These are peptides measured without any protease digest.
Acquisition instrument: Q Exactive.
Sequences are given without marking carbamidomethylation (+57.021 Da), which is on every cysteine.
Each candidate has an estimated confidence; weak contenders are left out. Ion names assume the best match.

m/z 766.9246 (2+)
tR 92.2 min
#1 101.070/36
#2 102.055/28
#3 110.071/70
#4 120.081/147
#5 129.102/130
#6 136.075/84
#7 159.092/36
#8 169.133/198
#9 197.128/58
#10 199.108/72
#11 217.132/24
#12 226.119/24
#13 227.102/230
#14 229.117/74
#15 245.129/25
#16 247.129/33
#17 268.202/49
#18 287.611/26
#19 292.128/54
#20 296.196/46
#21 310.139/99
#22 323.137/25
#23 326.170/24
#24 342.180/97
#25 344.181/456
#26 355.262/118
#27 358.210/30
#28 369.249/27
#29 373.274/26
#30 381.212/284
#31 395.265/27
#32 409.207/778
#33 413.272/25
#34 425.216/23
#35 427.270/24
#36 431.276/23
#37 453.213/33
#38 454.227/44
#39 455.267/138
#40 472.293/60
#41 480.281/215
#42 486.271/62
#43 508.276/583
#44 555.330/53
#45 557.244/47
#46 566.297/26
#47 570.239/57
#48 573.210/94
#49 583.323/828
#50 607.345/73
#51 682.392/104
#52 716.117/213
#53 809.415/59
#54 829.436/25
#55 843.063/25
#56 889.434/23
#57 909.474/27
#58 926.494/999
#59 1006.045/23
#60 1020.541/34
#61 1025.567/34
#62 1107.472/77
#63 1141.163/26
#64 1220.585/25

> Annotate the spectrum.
{"y2": 247.13, "y3": 344.18, "y7": 829.44, "y8": 926.49, "y9": 1025.57, "b3": 310.14, "b4": 409.21, "b5": 508.28, "b6": 607.35, "y2-H2O": 229.12, "y3-H2O": 326.17, "y4-H2O": 454.23, "y8-NH3": 909.47, "b3-H2O": 292.13, "a4": 381.21, "a5": 480.28, "internal PV-CO": 169.13, "internal PV": 197.13, "internal TP": 199.11, "internal PF-CO": 217.13, "internal QP": 226.12, "internal PE": 227.10, "internal PF": 245.13, "internal PVV": 296.20, "internal PPF": 342.18, "internal PFL": 358.21, "internal PVVV": 395.27, "internal PPFL": 455.27, "internal PFLQ": 486.27, "internal PPFLQ": 583.32, "imm. Q": 101.07, "imm. E": 102.06, "imm. F": 120.08}

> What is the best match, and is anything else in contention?
[Gln->pyro-Glu]-QTPVVVPPFLQPEV
Confidence: 99%

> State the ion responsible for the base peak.
The annotation at m/z 926.494 is y8, which stands for the last 8 residues (PPFLQPEV), charge 1+.